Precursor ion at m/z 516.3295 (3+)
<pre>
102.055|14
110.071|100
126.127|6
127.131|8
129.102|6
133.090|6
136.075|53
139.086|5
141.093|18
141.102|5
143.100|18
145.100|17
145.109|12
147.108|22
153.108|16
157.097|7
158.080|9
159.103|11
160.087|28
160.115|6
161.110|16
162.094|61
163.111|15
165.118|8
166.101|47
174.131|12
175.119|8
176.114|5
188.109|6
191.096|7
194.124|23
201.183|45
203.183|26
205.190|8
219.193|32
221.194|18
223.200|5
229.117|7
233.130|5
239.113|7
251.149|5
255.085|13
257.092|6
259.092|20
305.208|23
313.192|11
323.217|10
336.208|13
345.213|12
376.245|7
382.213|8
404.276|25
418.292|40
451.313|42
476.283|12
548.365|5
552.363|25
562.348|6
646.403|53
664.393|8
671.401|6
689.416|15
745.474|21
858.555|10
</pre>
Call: [iTRAQ8plex]-LVEVIHTK[iTRAQ8plex]
Assignment confidence: firm
Mods: an iTRAQ 8-plex tag on the N-terminus and an iTRAQ 8-plex tag on K8; Calculated monoisotopic mass: 1545.9704 Da; Precursor error: -2.4 ppm; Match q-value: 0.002; Species: Trichinella pseudospiralis; Observed mass: 1545.967 Da
Marked peaks:
ion	m/z
imm H	110.071
b3	646.403
y1	451.313
b1	418.292
y2	552.363
tag ion	305.208
b4	745.474
y3	689.416
imm E	102.055
y3-H2O^2	336.208
y3^2	345.213
b5	858.555
y3-H2O	671.401

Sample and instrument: Derived from Trichinella pseudospiralis. Experimental condition: material: excretory-secretory products of muscle larvae; time: muscle larva stage; isolates mixed: USA, Australia, Russia (2 channels each). The protease used was trypsin. Data acquired on Q Exactive.